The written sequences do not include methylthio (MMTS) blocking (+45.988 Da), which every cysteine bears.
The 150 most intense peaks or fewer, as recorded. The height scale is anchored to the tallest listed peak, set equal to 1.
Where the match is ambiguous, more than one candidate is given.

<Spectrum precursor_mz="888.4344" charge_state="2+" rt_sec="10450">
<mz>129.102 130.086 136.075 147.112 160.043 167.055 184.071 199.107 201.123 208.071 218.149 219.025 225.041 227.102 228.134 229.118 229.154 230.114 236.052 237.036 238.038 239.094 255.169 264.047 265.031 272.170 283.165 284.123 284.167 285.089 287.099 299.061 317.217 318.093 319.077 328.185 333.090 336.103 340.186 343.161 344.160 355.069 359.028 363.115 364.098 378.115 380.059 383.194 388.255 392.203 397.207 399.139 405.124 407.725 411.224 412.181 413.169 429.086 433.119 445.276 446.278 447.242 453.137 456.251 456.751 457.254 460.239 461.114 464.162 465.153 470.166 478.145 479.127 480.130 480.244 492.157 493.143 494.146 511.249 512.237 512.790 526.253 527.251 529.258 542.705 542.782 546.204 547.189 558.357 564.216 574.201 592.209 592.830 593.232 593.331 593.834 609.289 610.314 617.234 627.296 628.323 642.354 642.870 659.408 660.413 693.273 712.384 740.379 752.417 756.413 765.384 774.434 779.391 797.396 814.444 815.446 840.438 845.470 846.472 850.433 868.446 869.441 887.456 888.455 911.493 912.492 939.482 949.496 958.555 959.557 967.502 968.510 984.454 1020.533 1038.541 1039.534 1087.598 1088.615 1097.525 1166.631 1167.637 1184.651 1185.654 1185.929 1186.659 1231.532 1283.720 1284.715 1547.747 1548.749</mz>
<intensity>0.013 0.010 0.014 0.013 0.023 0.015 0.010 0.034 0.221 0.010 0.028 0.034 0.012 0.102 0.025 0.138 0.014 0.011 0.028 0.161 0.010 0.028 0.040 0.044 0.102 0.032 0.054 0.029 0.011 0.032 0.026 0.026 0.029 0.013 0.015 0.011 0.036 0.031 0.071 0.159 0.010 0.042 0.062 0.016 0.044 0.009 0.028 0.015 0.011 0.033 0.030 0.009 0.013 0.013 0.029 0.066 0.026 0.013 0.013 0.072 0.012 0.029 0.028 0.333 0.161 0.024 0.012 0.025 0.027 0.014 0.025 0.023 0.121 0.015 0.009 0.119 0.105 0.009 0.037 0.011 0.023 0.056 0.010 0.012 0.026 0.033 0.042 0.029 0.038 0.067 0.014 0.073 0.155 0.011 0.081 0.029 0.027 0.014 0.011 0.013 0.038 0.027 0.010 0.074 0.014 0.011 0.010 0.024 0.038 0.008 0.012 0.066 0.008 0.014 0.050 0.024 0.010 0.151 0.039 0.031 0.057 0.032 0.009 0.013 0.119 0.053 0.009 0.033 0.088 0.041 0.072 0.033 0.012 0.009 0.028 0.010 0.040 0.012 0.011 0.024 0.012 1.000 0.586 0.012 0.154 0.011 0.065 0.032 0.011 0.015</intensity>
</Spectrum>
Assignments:
- y12+, 1184.651
- y12+ isotope, 1185.654
- a2+, 201.123
- internal N(deam)C-CO, 237.036
- y12++, 592.830
- y12+ 2nd isotope, 1186.659
- y9+, 845.470
- b2+, 229.118
- b4+, 493.143
- internal N(deam)C, 265.031
- internal PE, 227.102
- y10+, 958.555
- y12++ isotope, 593.331
- y7+, 659.408
- b5+, 592.209
- y5+, 445.276
- internal PEI, 340.186
- a5+, 564.216
- y8+, 774.434
- y13+, 1283.720
- internal PEIAD, 526.253
- internal N(deam)CV, 364.098
- y10+ isotope, 959.557
- y11+, 1087.598
- y9+ isotope, 846.472
- y6+, 558.357
- internal PE-CO, 199.107
- y13+ isotope, 1284.715
- internal PEIA, 411.224
- y3+, 317.217
- y12++ 2nd isotope, 593.834
- y2+, 218.149
- internal GAV, 228.134
- y12-H2O+, 1166.631
- y15+ isotope, 1548.749
- y7+ isotope, 660.413
- b5-H2O+, 574.201
- y1+, 147.112
- y1-H2O+, 129.102
- internal PEIADT, 627.296
- y5+ isotope, 446.278
- y12-H2O+ isotope, 1167.637
- y15+, 1547.747
- y4+, 388.255
- internal N(deam)C-CO isotope, 238.038
- y1-NH3+, 130.086
- b4+ isotope, 494.146
- internal LN(deam)C, 378.115
Likeliest peptide: DLN(deam)CVPEIADTLGAVAK (probable) or DLNCVPEIADTLGAVAK at M+1 (unlikely)
The extra dalton could be deamidation or an isotope peak.
Mass error: +3.4 ppm; Share of listed intensity explained: 56%; Bonds covered: 14 of 16; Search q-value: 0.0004; Protein: Protein arginine N-methyltransferase 5 (PRMT5, O14744); Residues: 19-35

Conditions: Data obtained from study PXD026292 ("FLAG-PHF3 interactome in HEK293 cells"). The specimen is from Homo sapiens. The sample: strain: HEK293T; material: cells (anti-FLAG immunoprecipitate); time: 48 h after transfection; extract: glycine eluate, trypsin digest. The digesting enzyme was trypsin. Mass spectrometer: Q Exactive. Fragmentation method: HCD.